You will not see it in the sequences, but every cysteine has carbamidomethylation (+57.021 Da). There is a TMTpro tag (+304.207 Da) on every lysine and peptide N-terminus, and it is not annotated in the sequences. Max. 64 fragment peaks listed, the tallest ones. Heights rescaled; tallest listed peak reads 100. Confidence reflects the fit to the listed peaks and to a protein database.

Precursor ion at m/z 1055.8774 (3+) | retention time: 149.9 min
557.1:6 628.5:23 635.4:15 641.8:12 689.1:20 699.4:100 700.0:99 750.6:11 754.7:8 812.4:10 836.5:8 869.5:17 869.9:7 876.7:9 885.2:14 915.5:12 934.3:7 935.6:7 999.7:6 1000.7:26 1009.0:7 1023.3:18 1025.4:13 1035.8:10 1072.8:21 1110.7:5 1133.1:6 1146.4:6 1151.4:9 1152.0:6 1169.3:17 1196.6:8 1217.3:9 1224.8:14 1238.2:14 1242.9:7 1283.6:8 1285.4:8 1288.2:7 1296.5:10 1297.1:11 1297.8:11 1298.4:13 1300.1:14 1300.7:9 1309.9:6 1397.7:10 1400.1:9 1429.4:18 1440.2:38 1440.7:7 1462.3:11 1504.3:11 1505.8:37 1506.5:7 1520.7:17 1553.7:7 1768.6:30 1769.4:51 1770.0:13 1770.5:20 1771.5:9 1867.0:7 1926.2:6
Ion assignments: y(6) = 689.1, y(9) = 1151.4, y(10) = 1298.4, y(11) = 1429.4, y(14) = 1768.6, y(14)++ = 885.2, b(6)++ = 641.8, b(7) = 1397.7, b(7)++ = 699.4, b(11)++ = 934.3, b(13)++ = 1072.8, b(14)++ = 1146.4, b(16)++ = 1296.5
Interpretation: VKEFGIDPQNMFEFWDWVGGR
Probability: 0.99
PTMs: only the fixed ones
Formula: C136[13C]14H215N31[15N]4O38S
Error: +2.0 ppm
Explained intensity: 27%
Bond coverage: 9 of 20
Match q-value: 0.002
Organism: Mus musculus

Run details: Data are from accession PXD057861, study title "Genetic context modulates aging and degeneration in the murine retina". The sample was taken from Mus musculus. Recorded for this sample: material: retina; mixed conditions: nine mouse strains at 4, 12 and 18 months, both sexes, plus pooled carrier channel. Protein digestion was performed with trypsin. Precursors were fragmented using CID; instrument: Orbitrap Eclipse. The fragment scans are low resolution (about ±0.5 m/z).